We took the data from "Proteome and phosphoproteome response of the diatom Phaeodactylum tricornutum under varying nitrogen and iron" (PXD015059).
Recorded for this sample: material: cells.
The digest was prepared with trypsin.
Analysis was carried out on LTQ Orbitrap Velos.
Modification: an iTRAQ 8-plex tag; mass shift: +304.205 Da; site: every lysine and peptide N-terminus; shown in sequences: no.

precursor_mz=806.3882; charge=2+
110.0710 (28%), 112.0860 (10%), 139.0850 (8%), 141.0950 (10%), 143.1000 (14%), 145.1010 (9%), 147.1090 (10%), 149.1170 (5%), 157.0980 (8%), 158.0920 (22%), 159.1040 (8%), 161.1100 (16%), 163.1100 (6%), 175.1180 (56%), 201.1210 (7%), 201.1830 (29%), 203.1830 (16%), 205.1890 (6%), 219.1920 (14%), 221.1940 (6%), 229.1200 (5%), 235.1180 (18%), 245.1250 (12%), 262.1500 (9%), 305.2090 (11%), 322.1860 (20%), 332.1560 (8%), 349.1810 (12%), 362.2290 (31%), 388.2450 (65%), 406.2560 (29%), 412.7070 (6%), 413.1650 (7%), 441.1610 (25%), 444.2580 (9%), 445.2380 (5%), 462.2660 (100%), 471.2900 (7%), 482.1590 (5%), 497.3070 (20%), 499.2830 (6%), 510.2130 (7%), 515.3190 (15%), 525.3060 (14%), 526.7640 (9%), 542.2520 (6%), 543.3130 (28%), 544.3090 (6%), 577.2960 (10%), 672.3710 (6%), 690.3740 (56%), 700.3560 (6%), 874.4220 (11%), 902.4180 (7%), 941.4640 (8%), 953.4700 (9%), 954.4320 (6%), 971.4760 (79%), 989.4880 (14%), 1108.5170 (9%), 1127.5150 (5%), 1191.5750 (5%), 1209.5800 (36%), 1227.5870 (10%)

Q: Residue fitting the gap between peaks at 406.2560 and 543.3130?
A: Delta = 137.0570; match: histidine (H) (residue mass 137.0589).

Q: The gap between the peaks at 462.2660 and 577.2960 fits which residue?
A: Gap of 115.0300 observed, consistent with residue mass 115.0269 for aspartate (D).

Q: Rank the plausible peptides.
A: THPS[+79.9663]DLDLSSR, confident

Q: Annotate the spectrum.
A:
Imm-H: 110.0710
Imm-R-NH3: 112.0860
y1-NH3+: 158.0920
y1+: 175.1180
internal-LS: 201.1210
internal-HP: 235.1180
y2-NH3+: 245.1250
y2+: 262.1500
tag ion: 305.2090
y3-NH3+: 332.1560
y3+: 349.1810
b1+: 406.2560
b5-H3PO4++: 412.7070
y4-H2O+: 444.2580
y4-NH3+: 445.2380
y4+: 462.2660
a2+: 515.3190
b2-H2O+: 525.3060
b7-H3PO4++: 526.7640
b2+: 543.3130
y5+: 577.2960
y6-H2O+: 672.3710
y6+: 690.3740
y8-H3PO4+: 874.4220
y9-H3PO4+: 971.4760
y10-H3PO4+: 1108.5170

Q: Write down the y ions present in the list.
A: y1, y2, y3, y4, y5 and y6.